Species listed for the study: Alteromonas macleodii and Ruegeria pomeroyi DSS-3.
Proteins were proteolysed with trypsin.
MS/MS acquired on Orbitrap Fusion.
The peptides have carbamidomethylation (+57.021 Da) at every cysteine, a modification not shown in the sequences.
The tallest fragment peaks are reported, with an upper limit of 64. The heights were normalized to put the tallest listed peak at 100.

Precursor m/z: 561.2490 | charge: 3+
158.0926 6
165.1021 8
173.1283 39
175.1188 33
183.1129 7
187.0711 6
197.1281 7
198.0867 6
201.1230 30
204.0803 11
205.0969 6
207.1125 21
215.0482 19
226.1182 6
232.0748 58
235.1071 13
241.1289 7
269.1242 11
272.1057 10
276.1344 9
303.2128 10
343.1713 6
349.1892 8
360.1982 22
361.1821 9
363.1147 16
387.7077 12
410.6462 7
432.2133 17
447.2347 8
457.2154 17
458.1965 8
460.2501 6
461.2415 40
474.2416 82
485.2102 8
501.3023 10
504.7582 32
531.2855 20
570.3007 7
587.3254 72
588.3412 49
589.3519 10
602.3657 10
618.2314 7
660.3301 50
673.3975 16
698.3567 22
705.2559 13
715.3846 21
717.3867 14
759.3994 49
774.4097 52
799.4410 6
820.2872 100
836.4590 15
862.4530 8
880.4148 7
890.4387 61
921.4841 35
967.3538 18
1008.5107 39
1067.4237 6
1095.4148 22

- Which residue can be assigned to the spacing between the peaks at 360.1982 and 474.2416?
  The gap is 114.0434, which matches asparagine (N), residue mass 114.0429.

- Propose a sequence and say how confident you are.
  DGRECSDFQINGQR - 99%

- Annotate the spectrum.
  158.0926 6 y1-NH3
165.1021 8 ?
173.1283 39 ?
175.1188 33 y1
183.1129 7 ?
187.0711 6 ?
197.1281 7 ?
198.0867 6 ?
201.1230 30 ?
204.0803 11 ?
205.0969 6 ?
207.1125 21 ?
215.0482 19 ?
226.1182 6 ?
232.0748 58 ?
235.1071 13 ?
241.1289 7 ?
269.1242 11 ?
272.1057 10 ?
276.1344 9 ?
303.2128 10 ?
343.1713 6 y3-NH3
349.1892 8 ?
360.1982 22 y3
361.1821 9 ?
363.1147 16 ?
387.7077 12 ?
410.6462 7 b7²⁺
432.2133 17 ?
447.2347 8 ?
457.2154 17 y4-NH3
458.1965 8 b4
460.2501 6 ?
461.2415 40 ?
474.2416 82 y4
485.2102 8 ?
501.3023 10 ?
504.7582 32 ?
531.2855 20 ?
570.3007 7 y5-NH3
587.3254 72 y5
588.3412 49 ?
589.3519 10 ?
602.3657 10 ?
618.2314 7 b5
660.3301 50 ?
673.3975 16 ?
698.3567 22 y6-NH3
705.2559 13 b6
715.3846 21 y6
717.3867 14 ?
759.3994 49 ?
774.4097 52 ?
799.4410 6 ?
820.2872 100 b7
836.4590 15 ?
862.4530 8 y7
880.4148 7 ?
890.4387 61 ?
921.4841 35 ?
967.3538 18 b8
1008.5107 39 ?
1067.4237 6 a9
1095.4148 22 b9
Further peaks fit a co-eluting peptide: ACMVEVAGER, 2+, precursor 561.26. Ions: b2 232.0748, y3 361.1821, b3 363.1147, y5 531.2855, y6 660.3301, y7 759.3994, y8 890.4387